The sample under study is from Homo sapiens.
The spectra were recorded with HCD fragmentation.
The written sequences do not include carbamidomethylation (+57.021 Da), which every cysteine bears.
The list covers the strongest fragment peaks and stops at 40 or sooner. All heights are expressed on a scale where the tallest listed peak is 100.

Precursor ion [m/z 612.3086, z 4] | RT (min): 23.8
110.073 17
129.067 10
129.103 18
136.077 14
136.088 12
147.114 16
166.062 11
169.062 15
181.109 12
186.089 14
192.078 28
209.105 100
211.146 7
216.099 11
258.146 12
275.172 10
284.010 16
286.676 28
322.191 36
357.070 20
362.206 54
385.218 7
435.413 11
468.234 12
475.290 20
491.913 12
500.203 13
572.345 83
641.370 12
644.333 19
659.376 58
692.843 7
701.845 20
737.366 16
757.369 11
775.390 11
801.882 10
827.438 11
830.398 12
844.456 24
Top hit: AHLQTSHKPSAEDAEGQSPLSQK - firm
Modifications: none; Chemical formula: C102H164N32O38; Calculated monoisotopic mass: 2445.1884 Da; Precursor error: +6.9 ppm; Share of listed intensity explained: 83%; Protein's organism: Homo sapiens; Observed mass: 2445.205 Da; Stretches of unproven order: A1-H2, Q4-H7, K8-E12
What each peak is: 147.114 is y1; 275.172 is y2; 362.206 is y3; 475.290 is y4; 572.345 is y5; 286.676 is y5^2; 659.376 is y6; 844.456 is y8; 209.105 is b2; 322.191 is b3; 775.390 is b7; 644.333 is b12^2; 701.845 is b13^2; 468.234 is b13^3; 737.366 is b14^2; 491.913 is b14^3; 801.882 is b15^2; 830.398 is b16^2; 129.103 is y1-18; 258.146 is y2-17; 641.370 is y6-18; 385.218 is y7-18^2; 827.438 is y8-17; 757.369 is b7-18; 692.843 is b13-18^2; 181.109 is a2; 186.089 is int(GQ); 211.146 is int(PL); 216.099 is int(QS); 500.203 is int(PSAED); 110.073 is Imm-H